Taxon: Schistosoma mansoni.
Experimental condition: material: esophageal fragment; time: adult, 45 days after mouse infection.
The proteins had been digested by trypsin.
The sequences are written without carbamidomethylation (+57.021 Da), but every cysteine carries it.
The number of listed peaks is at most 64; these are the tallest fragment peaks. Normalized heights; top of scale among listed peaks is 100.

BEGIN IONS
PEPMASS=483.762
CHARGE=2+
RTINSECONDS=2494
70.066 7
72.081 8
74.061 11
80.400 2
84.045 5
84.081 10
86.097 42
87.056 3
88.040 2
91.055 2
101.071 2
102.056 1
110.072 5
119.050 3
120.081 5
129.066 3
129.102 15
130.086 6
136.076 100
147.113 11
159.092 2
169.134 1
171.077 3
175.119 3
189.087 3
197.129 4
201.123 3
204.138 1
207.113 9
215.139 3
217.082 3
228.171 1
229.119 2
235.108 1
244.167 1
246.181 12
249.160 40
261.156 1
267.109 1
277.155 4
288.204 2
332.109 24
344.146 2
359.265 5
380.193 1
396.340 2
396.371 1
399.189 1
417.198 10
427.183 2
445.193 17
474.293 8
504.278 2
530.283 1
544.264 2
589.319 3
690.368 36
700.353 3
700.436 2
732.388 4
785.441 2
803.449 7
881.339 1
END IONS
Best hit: YLTDDIVK
Match probability: 99%
Alternative assignments: none
Mods: none; Calculated mass: 965.5070 Da; Bonds covered: 7 of 7; Observed mass: 965.509 Da
Annotation: 72.08 is immonium V; 74.06 is immonium T; 84.08 is immonium K-NH3; 86.10 is immonium L/I; 88.04 is immonium D; 129.10 is y1-H2O; 130.09 is y1-NH3; 136.08 is immonium Y; 147.11 is y1; 189.09 is internal-TD-CO; 197.13 is internal-LT-H2O; 201.12 is internal-DI-CO; 215.14 is internal-LT; 217.08 is internal-TD; 228.17 is y2-H2O; 229.12 is internal-DI; 246.18 is y2; 249.16 is a2; 277.16 is b2; 332.11 is internal-TDD; 344.15 is internal-DDI; 359.27 is y3; 445.19 is internal-LTDD; 474.29 is y4; 589.32 is y5; 690.37 is y6; 785.44 is y7-H2O; 803.45 is y7